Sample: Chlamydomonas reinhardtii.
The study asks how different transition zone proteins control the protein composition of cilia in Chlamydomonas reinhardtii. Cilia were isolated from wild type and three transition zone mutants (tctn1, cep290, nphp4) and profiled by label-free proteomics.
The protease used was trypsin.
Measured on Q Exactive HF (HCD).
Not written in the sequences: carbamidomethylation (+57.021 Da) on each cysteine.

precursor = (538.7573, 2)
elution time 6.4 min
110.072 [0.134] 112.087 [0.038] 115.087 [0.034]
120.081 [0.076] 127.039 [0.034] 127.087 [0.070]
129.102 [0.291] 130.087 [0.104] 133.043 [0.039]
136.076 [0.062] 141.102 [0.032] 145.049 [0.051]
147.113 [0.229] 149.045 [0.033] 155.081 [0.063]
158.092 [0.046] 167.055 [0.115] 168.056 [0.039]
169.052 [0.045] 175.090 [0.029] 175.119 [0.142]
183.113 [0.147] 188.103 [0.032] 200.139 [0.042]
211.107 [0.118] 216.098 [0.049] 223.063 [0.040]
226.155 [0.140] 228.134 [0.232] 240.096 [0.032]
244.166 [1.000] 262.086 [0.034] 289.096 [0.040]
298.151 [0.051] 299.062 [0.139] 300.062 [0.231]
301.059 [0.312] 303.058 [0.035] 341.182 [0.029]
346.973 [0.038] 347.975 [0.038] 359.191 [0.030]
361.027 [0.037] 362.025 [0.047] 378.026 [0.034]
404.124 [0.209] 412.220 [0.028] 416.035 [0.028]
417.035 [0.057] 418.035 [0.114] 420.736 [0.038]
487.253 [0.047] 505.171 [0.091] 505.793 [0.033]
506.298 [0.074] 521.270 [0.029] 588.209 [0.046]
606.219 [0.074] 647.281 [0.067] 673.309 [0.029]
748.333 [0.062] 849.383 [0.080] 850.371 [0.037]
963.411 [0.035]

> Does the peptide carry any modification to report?
None.

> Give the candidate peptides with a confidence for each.
- LNTTCGADPK | near certain, 99%

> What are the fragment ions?
y1 at 147.11, y2 at 244.17, y3 at 359.19, y5 at 487.25, y7 at 748.33, y8 at 849.38, y9 at 963.41, b2 at 228.13, b6 at 647.28, y1-H2O at 129.10, y1-NH3 at 130.09, y2-H2O at 226.16, y3-H2O at 341.18, b2-NH3 at 211.11, b4-H2O at 412.22, a2 at 200.14, internal-CGA at 289.10, internal-CGAD at 404.12, immonium C(cam) at 133.04